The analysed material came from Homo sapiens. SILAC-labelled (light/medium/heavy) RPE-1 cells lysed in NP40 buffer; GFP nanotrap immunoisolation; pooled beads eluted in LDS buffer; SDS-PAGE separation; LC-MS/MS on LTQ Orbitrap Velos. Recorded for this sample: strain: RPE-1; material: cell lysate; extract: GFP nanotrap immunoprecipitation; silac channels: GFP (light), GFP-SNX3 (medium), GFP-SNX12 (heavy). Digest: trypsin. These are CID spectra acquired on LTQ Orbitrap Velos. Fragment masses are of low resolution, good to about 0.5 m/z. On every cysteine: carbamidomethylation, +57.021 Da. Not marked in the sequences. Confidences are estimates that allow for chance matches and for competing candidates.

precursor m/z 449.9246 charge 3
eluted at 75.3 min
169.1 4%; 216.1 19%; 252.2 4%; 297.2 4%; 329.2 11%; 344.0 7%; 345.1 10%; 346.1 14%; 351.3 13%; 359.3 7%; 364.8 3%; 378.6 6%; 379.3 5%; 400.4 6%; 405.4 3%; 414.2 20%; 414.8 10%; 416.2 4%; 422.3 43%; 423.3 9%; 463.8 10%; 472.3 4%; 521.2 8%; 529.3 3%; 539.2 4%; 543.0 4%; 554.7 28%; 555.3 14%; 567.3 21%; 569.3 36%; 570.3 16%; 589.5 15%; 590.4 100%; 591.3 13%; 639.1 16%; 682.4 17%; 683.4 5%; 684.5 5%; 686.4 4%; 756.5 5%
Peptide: APAFR(+6.02)DYVAVAR(+6.02) (very high)
Calculated monoisotopic mass: 1346.7498 Da | Error: +1.6 ppm | Intensity explained: 47% | From protein: DNA-dependent protein kinase catalytic subunit (PRKDC, P78527) | Protein positions: 4071-4082 | Order not shown by the fragments: F4-R5, D6-Y7, A11-R12
Fragment ions:
169.1 4% "b2"; 216.1 19% "unassigned"; 252.2 4% "y2"; 297.2 4% "unassigned"; 329.2 11% "unassigned"; 344.0 7% "unassigned"; 345.1 10% "unassigned"; 346.1 14% "unassigned"; 351.3 13% "y3"; 359.3 7% "unassigned"; 364.8 3% "unassigned"; 378.6 6% "unassigned"; 379.3 5% "unassigned"; 400.4 6% "y7^2"; 405.4 3% "unassigned"; 414.2 20% "b7^2"; 414.8 10% "unassigned"; 416.2 4% "unassigned"; 422.3 43% "y4"; 423.3 9% "y4 isotope"; 463.8 10% "b8^2"; 472.3 4% "unassigned"; 521.2 8% "unassigned"; 529.3 3% "unassigned"; 539.2 4% "unassigned"; 543.0 4% "unassigned"; 554.7 28% "y9^2"; 555.3 14% "unassigned"; 567.3 21% "unassigned"; 569.3 36% "unassigned"; 570.3 16% "unassigned"; 589.5 15% "unassigned"; 590.4 100% "y10^2"; 591.3 13% "unassigned"; 639.1 16% "y11^2"; 682.4 17% "unassigned"; 683.4 5% "unassigned"; 684.5 5% "unassigned"; 686.4 4% "unassigned"; 756.5 5% "unassigned"